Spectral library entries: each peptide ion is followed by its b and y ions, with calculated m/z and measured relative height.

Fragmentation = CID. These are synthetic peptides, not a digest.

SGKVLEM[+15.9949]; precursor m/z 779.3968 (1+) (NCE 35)
[
273.1557(50) b(3)
295.0958(30) y(2)
372.2242(310) b(4)
408.1799(100) y(3)
485.3082(470) b(5)
507.2483(110) y(4)
614.3508(1000) b(6)
635.3433(100) y(5)
]

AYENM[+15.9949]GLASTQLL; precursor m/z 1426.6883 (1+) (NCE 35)
[
561.3243(20) y(5)
625.2286(20) b(5)
632.3614(40) y(6)
682.2501(10) b(6)
745.4454(20) y(7)
795.3342(150) b(7)
802.4669(130) y(8)
866.3713(250) b(8)
949.5023(70) y(9)
953.4033(130) b(9)
1054.4509(120) b(10)
1063.5452(120) y(10)
1182.5095(320) b(11)
1192.5878(80) y(11)
1295.5936(1000) b(12)
1355.6511(20) y(12)
]

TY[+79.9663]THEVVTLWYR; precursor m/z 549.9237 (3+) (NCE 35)
[
175.1190(30) y(1)
262.6344(20) y(3)++
292.0992(30) b(4)++
319.1765(80) y(4)++
338.1823(180) y(2)
345.0846(140) b(2)
356.6205(290) b(5)++
369.7003(80) y(5)++
406.1548(580) b(6)++
419.2345(90) y(6)++
455.6890(460) b(7)++
468.7687(30) y(7)++
506.2128(330) b(8)++
524.2616(1000) y(3)
533.2900(130) y(8)++
562.7548(60) b(9)++
583.1912(120) b(4)
601.8195(30) y(9)++
637.3456(380) y(4)
652.3433(200) y(10)++
655.7945(80) b(10)++
712.2338(120) b(5)
737.3262(40) b(11)++
738.3933(810) y(5)
773.8582(50) y(11)++
811.3022(240) b(6)
837.4617(390) y(6)
910.3706(150) b(7)
936.5302(60) y(7)
1011.4183(50) b(8)
1124.5023(20) b(9)
]

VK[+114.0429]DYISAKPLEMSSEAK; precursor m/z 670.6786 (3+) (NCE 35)
[
218.1499(50) y(2)
261.1319(20) y(5)++
310.6556(140) b(4)++
342.2136(80) b(2)
347.1925(10) y(3)
367.1976(20) b(5)++
391.1735(20) y(7)++
410.7136(50) b(6)++
434.2245(20) y(4)
457.2405(70) b(3)
496.2419(280) y(9)++
510.2797(60) b(8)++
521.2566(60) y(5)
558.8060(50) b(9)++
560.2894(80) y(10)++
595.8079(80) y(11)++
615.3481(30) b(10)++
620.3038(80) b(4)
639.3239(240) y(12)++
652.2971(440) y(6)
679.8694(20) b(11)++
695.8660(80) y(13)++
733.3879(130) b(5)
745.3896(20) b(12)++
777.3976(220) y(14)++
781.3397(110) y(7)
788.9056(80) b(13)++
820.4199(120) b(6)
832.4216(30) b(14)++
834.9111(1000) y(15)++
891.4570(320) b(7)
894.4237(80) y(8)
896.9429(240) b(15)++
932.4615(100) b(16)++
955.9800(160) y(16)++
991.4765(820) y(9)
1019.5520(70) b(8)
1119.5714(30) y(10)
1277.6406(20) y(12)
]